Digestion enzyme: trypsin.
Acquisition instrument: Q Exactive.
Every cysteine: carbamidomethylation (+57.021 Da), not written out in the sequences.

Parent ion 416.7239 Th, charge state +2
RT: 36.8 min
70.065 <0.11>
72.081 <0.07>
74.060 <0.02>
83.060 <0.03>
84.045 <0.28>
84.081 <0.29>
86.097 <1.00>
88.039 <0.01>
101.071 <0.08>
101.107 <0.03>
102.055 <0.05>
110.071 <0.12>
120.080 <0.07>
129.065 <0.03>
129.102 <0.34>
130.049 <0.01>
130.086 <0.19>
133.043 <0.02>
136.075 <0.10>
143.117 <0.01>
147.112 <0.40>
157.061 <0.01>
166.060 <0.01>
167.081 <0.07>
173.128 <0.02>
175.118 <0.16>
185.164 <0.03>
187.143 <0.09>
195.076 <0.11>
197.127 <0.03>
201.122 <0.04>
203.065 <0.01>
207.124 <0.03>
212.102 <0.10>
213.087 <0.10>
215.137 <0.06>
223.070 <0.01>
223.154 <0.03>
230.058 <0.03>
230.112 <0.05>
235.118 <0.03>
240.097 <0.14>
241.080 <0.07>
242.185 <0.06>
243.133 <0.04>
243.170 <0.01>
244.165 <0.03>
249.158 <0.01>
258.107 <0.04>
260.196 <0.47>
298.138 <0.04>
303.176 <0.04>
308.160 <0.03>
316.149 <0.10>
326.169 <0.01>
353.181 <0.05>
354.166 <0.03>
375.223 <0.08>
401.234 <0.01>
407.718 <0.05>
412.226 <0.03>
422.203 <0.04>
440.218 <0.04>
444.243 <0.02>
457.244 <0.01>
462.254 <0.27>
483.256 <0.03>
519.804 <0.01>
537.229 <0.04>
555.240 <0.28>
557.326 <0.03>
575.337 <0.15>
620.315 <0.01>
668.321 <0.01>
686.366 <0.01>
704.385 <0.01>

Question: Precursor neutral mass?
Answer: Computed: 831.433 Da. Method: (m/z − 1.00728) × 2.

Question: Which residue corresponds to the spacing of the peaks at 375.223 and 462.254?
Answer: The gap is 87.031, which matches serine (S), residue mass 87.032.

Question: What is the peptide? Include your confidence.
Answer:
  QELSDLK, 98%

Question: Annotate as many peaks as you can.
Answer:
84.045,E-H2O immonium
84.081,K-NH3 immonium
86.097,L/I immonium
88.039,D immonium
101.071,a1
101.107,K immonium
102.055,E immonium
129.102,y1-H2O
130.086,y1-NH3
147.112,y1
173.128,int. LS-CO
201.122,int. LS
203.065,int. SD
215.137,int. EL-CO
230.112,a2
240.097,b2-H2O
241.080,b2-NH3
242.185,y2-H2O
243.133,int. EL
243.170,y2-NH3
258.107,b2
260.196,y2
298.138,int. LSD-H2O
316.149,int. LSD
353.181,b3-H2O
354.166,b3-NH3
375.223,y3
407.718,parent-H2O++
444.243,y4-H2O
462.254,y4
555.240,b5-H2O
557.326,y5-H2O
575.337,y5
668.321,b6-H2O
686.366,y6-H2O
704.385,y6

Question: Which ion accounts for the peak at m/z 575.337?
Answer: The annotation at m/z 575.337 is y5, which stands for the last 5 residues (LSDLK), charge 1+.

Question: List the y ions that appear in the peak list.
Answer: y1, y2, y3, y4, y5 and y6.